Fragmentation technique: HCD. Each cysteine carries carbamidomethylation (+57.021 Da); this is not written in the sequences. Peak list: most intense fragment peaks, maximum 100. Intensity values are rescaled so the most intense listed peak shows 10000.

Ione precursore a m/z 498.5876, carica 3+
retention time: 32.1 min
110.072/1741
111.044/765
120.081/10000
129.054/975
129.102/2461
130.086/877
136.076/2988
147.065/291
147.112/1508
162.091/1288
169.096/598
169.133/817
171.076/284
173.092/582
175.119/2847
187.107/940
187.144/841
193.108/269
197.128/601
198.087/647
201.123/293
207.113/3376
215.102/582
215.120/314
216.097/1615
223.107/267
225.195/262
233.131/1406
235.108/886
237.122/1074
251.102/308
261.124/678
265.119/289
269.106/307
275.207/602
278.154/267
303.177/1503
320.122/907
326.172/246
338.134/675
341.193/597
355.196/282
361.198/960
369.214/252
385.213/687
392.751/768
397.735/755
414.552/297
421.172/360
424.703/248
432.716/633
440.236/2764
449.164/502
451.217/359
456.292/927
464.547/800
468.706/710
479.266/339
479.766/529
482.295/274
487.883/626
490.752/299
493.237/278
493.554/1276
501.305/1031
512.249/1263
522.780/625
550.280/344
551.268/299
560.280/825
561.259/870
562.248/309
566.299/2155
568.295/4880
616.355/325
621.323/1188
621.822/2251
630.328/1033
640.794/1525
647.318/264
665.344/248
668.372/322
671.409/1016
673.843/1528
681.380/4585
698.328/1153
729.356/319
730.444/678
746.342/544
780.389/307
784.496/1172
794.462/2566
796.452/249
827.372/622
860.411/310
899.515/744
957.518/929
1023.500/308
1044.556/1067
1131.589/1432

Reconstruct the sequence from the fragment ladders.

Precursor m/z = 498.5876, charge = 3+, neutral mass = 1492.741 Da.

y ions in order from the C-terminus, measured from water plus a proton (19.018):
y1 175.119: +156.101 = R
y2 303.177: +128.058 = Q
y3 440.236: +137.059 = H
y4 568.295: +128.059 = Q
y5 681.380: +113.085 = L/I
y6 794.462: +113.082 = L/I
y7 957.518: +163.056 = Y
y8 1044.556: +87.038 = S
y9 1131.589: +87.033 = S
Step from the final y ion to the whole peptide (MH+): 362.16 = unidentified residues

Result: <gap 362.16>SSYLLQHQR, incomplete where a mass is shown. L stands for leucine or isoleucine, which have the same mass.

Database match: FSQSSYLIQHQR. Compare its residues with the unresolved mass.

FSQ weighs 362.159, for the gap of 362.16.
The peptide's calculated mass is 1492.742 Da.

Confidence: 0.99
Matched peaks:
* 110.072 = Imm-H
* 120.081 = Imm-F
* 136.076 = Imm-Y
* 175.119 = y1
* 198.087 = internal SQ-H2O
* 207.113 = a2
* 216.097 = internal SQ
* 223.107 = internal SY-CO
* 235.108 = b2
* 251.102 = internal SY
* 303.177 = y2
* 320.122 = internal SSY-H2O
* 338.134 = internal SSY
* 341.193 = y5++
* 397.735 = y6++
* 440.236 = y3
* 451.217 = internal SSYL
* 479.266 = y7++
* 522.780 = y8++
* 550.280 = y4-H2O
* 551.268 = y4-NH3
* 566.299 = y9++
* 568.295 = y4
* 621.323 = y10-H2O++
* 630.328 = y10++
* 673.843 = y11++
* 681.380 = y5
* 794.462 = y6
* 957.518 = y7
* 1044.556 = y8
* 1131.589 = y9